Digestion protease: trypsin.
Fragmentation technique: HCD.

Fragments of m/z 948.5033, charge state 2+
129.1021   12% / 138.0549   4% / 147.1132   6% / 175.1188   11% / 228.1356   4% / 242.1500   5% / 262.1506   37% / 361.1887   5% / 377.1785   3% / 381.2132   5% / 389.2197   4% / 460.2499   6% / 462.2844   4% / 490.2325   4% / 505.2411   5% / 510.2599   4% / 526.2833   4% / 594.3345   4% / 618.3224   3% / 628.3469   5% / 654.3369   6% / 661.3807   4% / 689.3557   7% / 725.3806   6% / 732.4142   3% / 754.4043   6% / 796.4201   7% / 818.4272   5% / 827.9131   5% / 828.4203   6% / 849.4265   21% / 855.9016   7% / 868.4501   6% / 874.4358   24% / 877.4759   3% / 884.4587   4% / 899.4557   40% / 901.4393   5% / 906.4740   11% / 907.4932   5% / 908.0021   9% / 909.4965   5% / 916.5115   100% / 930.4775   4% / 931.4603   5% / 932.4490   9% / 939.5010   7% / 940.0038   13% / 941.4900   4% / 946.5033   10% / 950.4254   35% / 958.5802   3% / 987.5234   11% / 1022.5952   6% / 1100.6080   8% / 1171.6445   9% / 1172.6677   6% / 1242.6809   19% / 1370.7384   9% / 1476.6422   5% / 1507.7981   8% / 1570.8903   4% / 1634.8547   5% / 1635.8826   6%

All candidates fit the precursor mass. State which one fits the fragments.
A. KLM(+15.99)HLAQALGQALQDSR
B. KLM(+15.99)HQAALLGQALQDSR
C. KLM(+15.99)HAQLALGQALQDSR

Choice B (KLM(+15.99)HQAALLGQALQDSR). Series b and y, matched ions: 18 for A, 24 for B and 20 for C.

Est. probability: 90%
Peaks accounted for:
ion	m/z
y1	175.12
y2	262.15
y3	377.18
b3	389.22
b4-CH4SO	462.28
y4	505.24
b4	526.28
y5	618.32
b5	654.34
b6-CH4SO	661.38
y6	689.36
b6	725.38
b7-CH4SO	732.41
y14^2	754.40
b7	796.42
y15^2	827.91
y15^2 iso1	828.42
y8	874.44
y16^2	884.46
b8	909.50
p-CH4SO^2	916.51
p-H2O^2	939.50
p-NH3^2	940.00
b9-CH4SO	958.58
y9	987.52
b9	1022.60
y10	1100.61
y11	1171.64
y12	1242.68
y13	1370.74
y14	1507.80
b15	1634.85